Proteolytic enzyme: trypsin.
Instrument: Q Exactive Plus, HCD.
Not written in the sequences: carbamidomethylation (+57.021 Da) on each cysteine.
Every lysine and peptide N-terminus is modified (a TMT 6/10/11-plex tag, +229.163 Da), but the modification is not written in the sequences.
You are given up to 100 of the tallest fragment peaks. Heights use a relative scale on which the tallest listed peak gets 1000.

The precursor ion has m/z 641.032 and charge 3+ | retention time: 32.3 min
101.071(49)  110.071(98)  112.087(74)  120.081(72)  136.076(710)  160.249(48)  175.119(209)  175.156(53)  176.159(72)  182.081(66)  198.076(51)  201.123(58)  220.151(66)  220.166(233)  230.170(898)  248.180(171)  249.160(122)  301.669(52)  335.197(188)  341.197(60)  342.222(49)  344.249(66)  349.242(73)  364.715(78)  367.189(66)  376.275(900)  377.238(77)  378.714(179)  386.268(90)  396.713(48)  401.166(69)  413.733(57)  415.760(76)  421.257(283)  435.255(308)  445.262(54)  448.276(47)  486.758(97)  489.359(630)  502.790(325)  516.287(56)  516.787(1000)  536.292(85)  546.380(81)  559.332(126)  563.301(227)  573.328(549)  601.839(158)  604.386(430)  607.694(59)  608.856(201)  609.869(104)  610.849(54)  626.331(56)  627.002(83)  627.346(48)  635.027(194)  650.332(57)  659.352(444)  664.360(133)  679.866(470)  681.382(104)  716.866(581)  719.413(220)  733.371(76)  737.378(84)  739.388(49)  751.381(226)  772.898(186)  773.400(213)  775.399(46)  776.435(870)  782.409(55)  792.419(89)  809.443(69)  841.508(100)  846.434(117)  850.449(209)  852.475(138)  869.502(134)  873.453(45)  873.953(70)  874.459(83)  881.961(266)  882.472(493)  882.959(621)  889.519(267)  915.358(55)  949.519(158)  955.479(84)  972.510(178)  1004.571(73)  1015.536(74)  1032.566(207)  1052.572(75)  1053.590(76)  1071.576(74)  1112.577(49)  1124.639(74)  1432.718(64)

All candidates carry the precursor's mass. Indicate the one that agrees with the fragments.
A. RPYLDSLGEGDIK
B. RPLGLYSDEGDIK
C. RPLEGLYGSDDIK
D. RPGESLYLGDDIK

D

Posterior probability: 0.99
Ion assignments: 112.087 (immonium R-NH3), 136.076 (immonium Y), 201.123 (internal SL), 230.170 (cleaved tag), 335.197 (b4++), 376.275 (y1), 378.714 (b5++), 386.268 (b1), 401.166 (internal LGDD), 435.255 (b6++), 445.262 (y6++), 489.359 (y2), 516.787 (b7++), 573.328 (b8++), 601.839 (b9++), 604.386 (y3), 635.027 (p-H2O+++), 659.352 (b10++), 716.866 (b11++), 719.413 (y4), 739.388 (b5-NH3), 776.435 (y5), 841.508 (a6), 852.475 (b6-NH3), 869.502 (b6), 889.519 (y6), 1004.571 (a7), 1015.536 (b7-NH3), 1032.566 (b7), 1052.572 (y7), 1432.718 (b11)